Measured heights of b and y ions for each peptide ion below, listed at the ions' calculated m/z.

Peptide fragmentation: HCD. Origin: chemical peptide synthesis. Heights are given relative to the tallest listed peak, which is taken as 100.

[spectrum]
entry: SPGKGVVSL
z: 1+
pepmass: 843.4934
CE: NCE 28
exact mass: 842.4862
       mz INTENSITY annotation
=============================
   625.37       100        b7
   526.30        74        b6
   370.21        36        b4
   712.40        28        b8
   659.41        22        y7
   427.23        15        b5
   756.46        12        y8
   602.39        11        y6
   185.09         8        b2
   242.11         5        b3
   219.13         1        y2

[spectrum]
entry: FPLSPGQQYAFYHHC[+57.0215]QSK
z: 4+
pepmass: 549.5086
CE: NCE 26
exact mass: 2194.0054
       mz INTENSITY annotation
=============================
   670.80       100     y10^2
   589.26        84      y9^2
   553.75        33      y8^2
   734.82        32     y11^2
   445.24        31        b4
   599.32        24        b6
   727.38        19        b7
   855.44        16        b8
   659.29         9        y5
   480.21         9      y7^2
   584.26         9     y14^3
   398.68         7      y6^2
   522.23         6        y4
   796.35         6        y6
   147.11         5        y1
   959.42         5        y7
   447.53         4     y10^3
   490.22         4     y11^3
   234.14         4        y2
   613.27         2     y15^3
   245.13         2        b2
   358.21         2        b3
   393.18         2      y9^3
  1106.48         2        y8

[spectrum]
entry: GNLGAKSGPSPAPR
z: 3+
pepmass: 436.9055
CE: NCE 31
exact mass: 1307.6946
       mz INTENSITY annotation
=============================
   440.26       100        y4
   512.78        97     y11^2
   768.40        90        y8
   172.07        78        b2
   569.32        48     y12^2
   681.37        47        y7
   448.75        35      y9^2
   624.35        29        y6
   220.63        29      y4^2
   527.29        23        y5
   272.17        20        y2
   484.27        16     y10^2
   343.21        15        y3
   175.12        10        y1
   541.31        10        b6
   285.16         6        b3
   896.49         4        y9
   685.36         4        b8
   312.68         3      y6^2
   519.27         3     b12^2
   413.21         2        b5
   342.18         2        b4
   567.80         2     b13^2

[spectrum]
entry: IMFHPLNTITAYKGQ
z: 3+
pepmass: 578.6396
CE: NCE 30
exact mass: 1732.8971
       mz INTENSITY annotation
=============================
   667.34       100        y6
   954.49        43        b8
   495.26        40        y4
   566.29        34        y5
   332.19        28        y3
   529.26        17        b4
   853.44        16        b7
   147.08        14        y1
   477.75        11      b8^2
   245.13        11        b2
   427.22         7      b7^2
   739.40         6        b6
   780.43         6        y7
   334.17         5      y6^2
   626.31         4        b5
  1067.57         3        b9
  1205.65         3       y11
   204.10         2        y2
   745.39         2     y13^2
   810.91         2     y14^2
   584.81         2     b10^2
   283.65         2      y5^2
   881.47         1        y8

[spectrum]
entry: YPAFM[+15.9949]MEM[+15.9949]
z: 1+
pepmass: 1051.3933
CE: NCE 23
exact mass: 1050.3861
       mz INTENSITY annotation
=============================
   886.35       100        b7
   757.30        52        b6
   573.17        40        y4
   626.26        36        b5
   720.24        34        y5
   888.33        26        y7
   791.28        16        y6
   479.23        13        b4
   426.14         8        y3
   295.10         6        y2
   261.12         4        b2
   332.16         2        b3
   166.05         1        y1

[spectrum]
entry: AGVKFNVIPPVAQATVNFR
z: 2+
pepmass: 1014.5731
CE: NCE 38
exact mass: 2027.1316
       mz INTENSITY annotation
=============================
  1199.65       100       y11
  1312.74        17       y12
   503.30        10        b5
   716.41         9        b7
   175.12         7        y1
   617.34         7        b6
  1102.60         7       y10
   436.23         6        y3
   600.33         6     y11^2
  1525.85         5       y14
   906.48         5        y8
  1411.81         4       y13
   356.23         4        b4
   829.49         3        b8
   228.13         3        b3
   535.30         3        y4
   636.35         2        y5
   707.38         2        y6
   835.44         1        y7
  1672.92         1       y15
   322.19         1        y2
   747.43         1     b15^2

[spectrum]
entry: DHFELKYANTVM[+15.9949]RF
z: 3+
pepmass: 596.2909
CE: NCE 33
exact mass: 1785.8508
       mz INTENSITY annotation
=============================
   253.09       100        b2
   529.20        22        b4
   166.09        20        y1
   400.16        19        b3
   642.29        14        b5
   783.38        11        y6
   568.29        10        y4
   669.34        10        y5
   854.42        10        y7
   469.22        10        y3
   767.89         8     y12^2
  1017.48         7        y8
   502.75         6      b8^2
   573.29         5      y9^2
   467.23         5      b7^2
   629.83         4     y10^2
   322.19         4        y2
   694.36         4     y11^2
   770.38         3        b6
   509.24         1      y8^2
   836.42         1     y13^2
  1145.58         1        y9
   559.77         1      b9^2
  1004.48         1        b8
   933.45         1        b7
   335.17         1      y5^2
   392.19         1      y6^2
   385.70         1      b6^2
   284.65         1      y4^2

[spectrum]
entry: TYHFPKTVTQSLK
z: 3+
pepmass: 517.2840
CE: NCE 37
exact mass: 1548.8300
       mz INTENSITY annotation
=============================
   402.18       100        b3
   576.34        92        y5
   147.11        89        y1
  1001.60        46        y9
   347.23        44        y3
   776.45        42        y7
   675.40        38        y6
   549.25        32        b4
   475.29        22        y4
   501.30        19      y9^2
   260.20        18        y2
   774.39        16        b6
   574.84        12     y10^2
   265.12        11        b2
   387.70        10      b6^2
   643.37        10     y11^2
   904.55         8        y8

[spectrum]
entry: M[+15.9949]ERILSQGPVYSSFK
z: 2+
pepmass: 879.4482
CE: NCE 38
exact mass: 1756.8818
       mz INTENSITY annotation
=============================
   931.47       100        b8
   147.11        98        y1
   294.18        83        y2
   631.31        58        y5
   381.21        57        y3
   468.25        54        y4
  1127.59        41       b10
   466.24        34      b8^2
   874.45        33        b7
   659.35        28        b5
   746.39        19        b6
   884.45        16        y8
  1212.63        14       y11
   433.19        13        b3
   827.43        12        y7
   546.27        10        b4
   741.41         9     y13^2
   514.76         9      b9^2
  1464.72         8       b13
  1028.52         8        b9
   564.30         7     b10^2

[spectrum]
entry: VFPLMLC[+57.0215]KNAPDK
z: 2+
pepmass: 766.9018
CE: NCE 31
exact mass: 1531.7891
       mz INTENSITY annotation
=============================
   643.83       100     y11^2
  1286.66        18       y11
  1076.52        17        y9
   945.48        15        y8
   717.37        13     y12^2
   359.19        13        y3
   832.40        11        y7
   147.11        10        y1
   247.14        10        b2
   538.77         8      y9^2
  1189.61         6       y10
   344.20         5        b3
   595.31         5     y10^2
   544.27         5        y5
   672.37         4        y6
   430.23         4        y4
  1386.69         2       b12
   693.85         2     b12^2
   262.14         2        y2
   457.28         2        b4
   588.32         2        b5
  1174.61         2       b10
   701.41         1        b6

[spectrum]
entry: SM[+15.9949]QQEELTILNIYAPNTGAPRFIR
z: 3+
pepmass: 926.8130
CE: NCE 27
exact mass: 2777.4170
       mz INTENSITY annotation
=============================
  1144.62       100     y20^2
   851.97        79     y15^2
   959.04        76     y17^2
  1080.10        71     y19^2
  1272.68        52     y22^2
  1208.65        51     y21^2
  1015.58        47     y18^2
   235.07        45        b2
   908.52        45     y16^2
   681.87        40     y12^2
   564.82        34     y10^2
   795.43        34     y14^2
   363.13        22        b3
   600.34        20     y11^2
   491.19        19        b4
   620.23        16        b5
   175.12        10        y1
   749.28         9        b6
   459.27         5      y8^2